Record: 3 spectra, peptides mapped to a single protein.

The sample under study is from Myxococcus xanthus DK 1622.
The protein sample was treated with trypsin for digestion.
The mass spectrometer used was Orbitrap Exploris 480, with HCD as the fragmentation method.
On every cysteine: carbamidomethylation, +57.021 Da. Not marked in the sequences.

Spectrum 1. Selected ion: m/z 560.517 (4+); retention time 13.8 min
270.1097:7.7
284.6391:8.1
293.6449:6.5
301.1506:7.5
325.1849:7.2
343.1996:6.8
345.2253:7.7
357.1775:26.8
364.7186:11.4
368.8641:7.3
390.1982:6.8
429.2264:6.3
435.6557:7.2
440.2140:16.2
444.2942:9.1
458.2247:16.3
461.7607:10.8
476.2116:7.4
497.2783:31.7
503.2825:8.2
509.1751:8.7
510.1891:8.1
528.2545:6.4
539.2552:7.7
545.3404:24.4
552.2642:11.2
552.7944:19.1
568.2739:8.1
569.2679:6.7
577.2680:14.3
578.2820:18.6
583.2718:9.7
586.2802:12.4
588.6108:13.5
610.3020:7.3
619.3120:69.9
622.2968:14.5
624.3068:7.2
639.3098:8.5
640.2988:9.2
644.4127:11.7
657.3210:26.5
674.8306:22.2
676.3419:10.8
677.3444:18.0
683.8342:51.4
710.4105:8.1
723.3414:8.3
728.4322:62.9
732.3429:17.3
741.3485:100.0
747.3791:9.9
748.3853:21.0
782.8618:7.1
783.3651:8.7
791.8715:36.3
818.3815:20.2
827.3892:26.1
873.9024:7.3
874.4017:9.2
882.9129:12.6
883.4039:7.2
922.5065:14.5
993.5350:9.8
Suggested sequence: DQLTQATDEDEAGHPKLNEK
Estimated confidence: 0.99
Assigned peaks: [(390.1982, "y3"), (503.2825, "y4"), (728.4322, "y6"), (364.7186, "y6++"), (922.5065, "y8"), (461.7607, "y8++"), (497.2783, "y9++"), (619.3120, "y11++"), (683.8342, "y12++"), (741.3485, "y13++"), (791.8715, "y14++"), (528.2545, "y14+++"), (827.3892, "y15++"), (357.1775, "b3"), (458.2247, "b4"), (586.2802, "b5"), (657.3210, "b6"), (552.7944, "y10-H2O++"), (610.3020, "y11-H2O++"), (674.8306, "y12-H2O++"), (732.3429, "y13-H2O++"), (782.8618, "y14-H2O++"), (783.3651, "y14-NH3++"), (818.3815, "y15-H2O++"), (882.9129, "y16-NH3++"), (440.2140, "b4-H2O"), (568.2739, "b5-H2O"), (639.3098, "b6-H2O"), (640.2988, "b6-NH3"), (301.1506, "int. TQA"), (325.1849, "int. QLT-H2O"), (343.1996, "int. QLT")]

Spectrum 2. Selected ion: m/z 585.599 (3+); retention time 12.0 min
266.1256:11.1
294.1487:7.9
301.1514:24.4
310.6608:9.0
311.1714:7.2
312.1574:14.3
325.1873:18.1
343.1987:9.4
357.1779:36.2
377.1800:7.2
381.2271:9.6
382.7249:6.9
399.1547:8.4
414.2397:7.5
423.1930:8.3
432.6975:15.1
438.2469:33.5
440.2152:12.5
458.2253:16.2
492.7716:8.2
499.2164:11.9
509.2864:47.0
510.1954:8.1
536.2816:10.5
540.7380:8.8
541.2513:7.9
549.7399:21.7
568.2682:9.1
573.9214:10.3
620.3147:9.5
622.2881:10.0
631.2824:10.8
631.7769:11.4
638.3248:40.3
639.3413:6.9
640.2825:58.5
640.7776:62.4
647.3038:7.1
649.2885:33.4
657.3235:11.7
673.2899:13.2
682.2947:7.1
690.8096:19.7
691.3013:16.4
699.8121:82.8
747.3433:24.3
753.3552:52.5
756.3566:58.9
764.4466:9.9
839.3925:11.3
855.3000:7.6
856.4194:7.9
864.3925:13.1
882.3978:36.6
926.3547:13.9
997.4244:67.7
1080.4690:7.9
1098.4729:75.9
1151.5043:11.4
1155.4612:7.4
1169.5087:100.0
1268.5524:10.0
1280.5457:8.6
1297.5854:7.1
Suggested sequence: DQLTQATDEDEAGHPK
Estimated confidence: 0.99
Assigned peaks: [(381.2271, "y3"), (438.2469, "y4"), (509.2864, "y5"), (638.3248, "y6"), (753.3552, "y7"), (377.1800, "y7++"), (882.3978, "y8"), (997.4244, "y9"), (499.2164, "y9++"), (1098.4729, "y10"), (549.7399, "y10++"), (1169.5087, "y11"), (649.2885, "y12++"), (699.8121, "y13++"), (756.3566, "y14++"), (357.1779, "b3"), (458.2253, "b4"), (657.3235, "b6"), (620.3147, "y6-H2O"), (310.6608, "y6-H2O++"), (864.3925, "y8-H2O"), (432.6975, "y8-H2O++"), (1080.4690, "y10-H2O"), (540.7380, "y10-H2O++"), (1151.5043, "y11-H2O"), (1280.5457, "y12-NH3"), (640.7776, "y12-NH3++"), (690.8096, "y13-H2O++"), (691.3013, "y13-NH3++"), (747.3433, "y14-H2O++"), (440.2152, "b4-H2O"), (568.2682, "b5-H2O"), (266.1256, "int. AGH"), (301.1514, "int. TQA"), (325.1873, "int. QLT-H2O"), (343.1987, "int. QLT")]

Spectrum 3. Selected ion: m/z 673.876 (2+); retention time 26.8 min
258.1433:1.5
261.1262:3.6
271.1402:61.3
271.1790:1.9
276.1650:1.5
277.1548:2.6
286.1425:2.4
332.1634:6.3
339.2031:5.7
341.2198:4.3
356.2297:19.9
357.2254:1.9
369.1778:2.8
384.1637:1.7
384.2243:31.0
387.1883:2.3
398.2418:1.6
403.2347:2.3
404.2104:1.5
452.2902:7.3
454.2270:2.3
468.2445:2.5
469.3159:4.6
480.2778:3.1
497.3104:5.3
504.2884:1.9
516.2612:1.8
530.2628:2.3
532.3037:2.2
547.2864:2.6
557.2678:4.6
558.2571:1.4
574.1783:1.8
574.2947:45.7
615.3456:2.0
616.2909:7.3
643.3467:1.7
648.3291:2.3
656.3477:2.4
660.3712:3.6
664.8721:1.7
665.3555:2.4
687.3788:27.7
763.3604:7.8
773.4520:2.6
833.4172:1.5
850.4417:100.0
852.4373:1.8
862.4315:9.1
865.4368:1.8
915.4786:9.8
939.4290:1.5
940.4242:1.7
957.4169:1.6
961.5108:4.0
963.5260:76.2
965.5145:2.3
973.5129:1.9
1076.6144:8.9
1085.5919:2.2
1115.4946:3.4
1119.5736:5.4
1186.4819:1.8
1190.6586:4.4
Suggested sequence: GVNIIYLPNSTR
Estimated confidence: 0.99
Assigned peaks: [(276.1650, "y2"), (574.2947, "y5"), (687.3788, "y6"), (850.4417, "y7"), (963.5260, "y8"), (1076.6144, "y9"), (1190.6586, "y10"), (271.1402, "b3"), (384.2243, "b4"), (497.3104, "b5"), (660.3712, "b6"), (773.4520, "b7"), (557.2678, "y5-NH3"), (833.4172, "y7-NH3"), (480.2778, "b5-NH3"), (643.3467, "b6-NH3"), (356.2297, "a4"), (469.3159, "a5"), (664.8721, "prec-H2O++"), (665.3555, "prec-NH3++"), (277.1548, "int. IY"), (341.2198, "int. NII")]
Likely co-fragmented peptide: DIGTVVFPDADAK (2+, m/z 674.34): b3 286.1425, b4 387.1883, y6 616.2909, y7 763.3604, y8 862.4315, y11 1119.5736

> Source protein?
Uncharacterized protein (MXAN_7134, Q1CWH6).

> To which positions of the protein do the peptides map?
GVNIIYLPNSTR (156-167), DQLTQATDEDEAGHPK (197-212), DQLTQATDEDEAGHPKLNEK (197-216).

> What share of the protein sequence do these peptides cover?
32 of the 258 residues, or 12%.